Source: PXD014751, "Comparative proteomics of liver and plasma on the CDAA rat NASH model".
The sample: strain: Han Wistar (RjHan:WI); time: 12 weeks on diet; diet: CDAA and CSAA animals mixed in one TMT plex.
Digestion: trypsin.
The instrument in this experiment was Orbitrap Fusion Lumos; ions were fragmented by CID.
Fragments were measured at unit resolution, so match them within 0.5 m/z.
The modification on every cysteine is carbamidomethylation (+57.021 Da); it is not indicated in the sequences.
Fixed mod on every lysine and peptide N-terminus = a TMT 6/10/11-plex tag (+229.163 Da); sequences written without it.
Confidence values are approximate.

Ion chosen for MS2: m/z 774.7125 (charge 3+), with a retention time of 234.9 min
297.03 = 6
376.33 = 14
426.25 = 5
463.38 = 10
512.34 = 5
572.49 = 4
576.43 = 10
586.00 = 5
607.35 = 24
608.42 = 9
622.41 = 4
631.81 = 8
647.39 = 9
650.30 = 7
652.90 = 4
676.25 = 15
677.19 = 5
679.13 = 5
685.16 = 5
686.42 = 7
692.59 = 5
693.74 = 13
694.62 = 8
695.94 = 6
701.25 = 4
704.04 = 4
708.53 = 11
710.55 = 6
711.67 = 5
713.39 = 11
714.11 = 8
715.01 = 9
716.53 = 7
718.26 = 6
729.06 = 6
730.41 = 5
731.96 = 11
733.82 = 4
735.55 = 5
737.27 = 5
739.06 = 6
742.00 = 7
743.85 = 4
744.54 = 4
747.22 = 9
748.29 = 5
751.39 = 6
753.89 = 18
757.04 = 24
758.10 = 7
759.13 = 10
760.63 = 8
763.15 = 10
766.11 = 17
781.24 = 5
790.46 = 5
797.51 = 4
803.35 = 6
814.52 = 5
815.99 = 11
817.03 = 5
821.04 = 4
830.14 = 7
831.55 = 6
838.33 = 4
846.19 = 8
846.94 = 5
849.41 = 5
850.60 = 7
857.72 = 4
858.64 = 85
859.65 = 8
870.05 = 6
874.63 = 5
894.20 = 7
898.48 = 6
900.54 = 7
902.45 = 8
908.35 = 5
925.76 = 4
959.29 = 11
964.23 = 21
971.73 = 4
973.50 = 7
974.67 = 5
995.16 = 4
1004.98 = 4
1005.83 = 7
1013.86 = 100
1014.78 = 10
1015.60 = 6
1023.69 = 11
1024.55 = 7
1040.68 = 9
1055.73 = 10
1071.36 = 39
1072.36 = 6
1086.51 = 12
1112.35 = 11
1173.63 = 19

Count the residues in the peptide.
Peptide length = 17 residues.

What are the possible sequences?
SYWDLEFPHPTLPNVDY, probability 0.99

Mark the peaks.
607.35 = y5 | 608.42 = y5 isotope | 715.01 = y12²⁺ | 858.64 = b12²⁺ | 964.23 = b14²⁺ | 1013.86 = b15²⁺ | 1023.69 = b6 | 1024.55 = b6 isotope | 1055.73 = y9 | 1071.36 = b16²⁺